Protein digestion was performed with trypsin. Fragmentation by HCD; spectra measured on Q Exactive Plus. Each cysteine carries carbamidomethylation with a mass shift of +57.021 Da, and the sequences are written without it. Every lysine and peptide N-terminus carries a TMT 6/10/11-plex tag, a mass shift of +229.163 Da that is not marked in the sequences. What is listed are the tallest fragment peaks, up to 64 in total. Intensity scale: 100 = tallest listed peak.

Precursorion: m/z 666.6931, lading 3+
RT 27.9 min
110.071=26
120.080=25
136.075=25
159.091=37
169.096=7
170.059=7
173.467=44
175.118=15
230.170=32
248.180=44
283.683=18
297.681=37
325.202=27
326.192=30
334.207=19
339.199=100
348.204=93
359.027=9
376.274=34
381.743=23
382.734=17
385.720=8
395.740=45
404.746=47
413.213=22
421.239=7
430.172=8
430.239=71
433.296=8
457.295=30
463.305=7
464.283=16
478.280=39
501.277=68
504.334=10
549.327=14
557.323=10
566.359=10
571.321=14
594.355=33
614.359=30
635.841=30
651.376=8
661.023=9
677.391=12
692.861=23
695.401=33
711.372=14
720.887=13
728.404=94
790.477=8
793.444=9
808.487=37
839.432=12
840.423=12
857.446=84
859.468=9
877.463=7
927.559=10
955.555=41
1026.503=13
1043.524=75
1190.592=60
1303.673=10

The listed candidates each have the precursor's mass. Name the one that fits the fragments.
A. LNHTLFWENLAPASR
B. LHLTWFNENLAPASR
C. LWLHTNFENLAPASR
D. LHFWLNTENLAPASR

Select A (LNHTLFWENLAPASR).

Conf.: very high
Explained peaks: 110.071 -> immonium H; 120.080 -> immonium F; 159.091 -> immonium W; 169.096 -> int. AP; 175.118 -> y1; 230.170 -> tag ion; 297.681 -> b3^2+; 339.199 -> b4-H2O^2+; 348.204 -> b4^2+; 395.740 -> b5-H2O^2+; 404.746 -> b5^2+; 413.213 -> y4-NH3; 430.172 -> int. WEN; 430.239 -> y4; 457.295 -> b2; 478.280 -> b6^2+; 501.277 -> y5; 566.359 -> a3; 571.321 -> b7^2+; 594.355 -> b3; 614.359 -> y6; 635.841 -> b8^2+; 661.023 -> p-NH3^3+; 677.391 -> b4-H2O; 692.861 -> b9^2+; 695.401 -> b4; 711.372 -> y7-NH3; 728.404 -> y7; 790.477 -> b5-H2O; 808.487 -> b5; 839.432 -> y8-H2O; 840.423 -> y8-NH3; 857.446 -> y8; 927.559 -> a6; 955.555 -> b6; 1026.503 -> y9-NH3; 1043.524 -> y9; 1190.592 -> y10; 1303.673 -> y11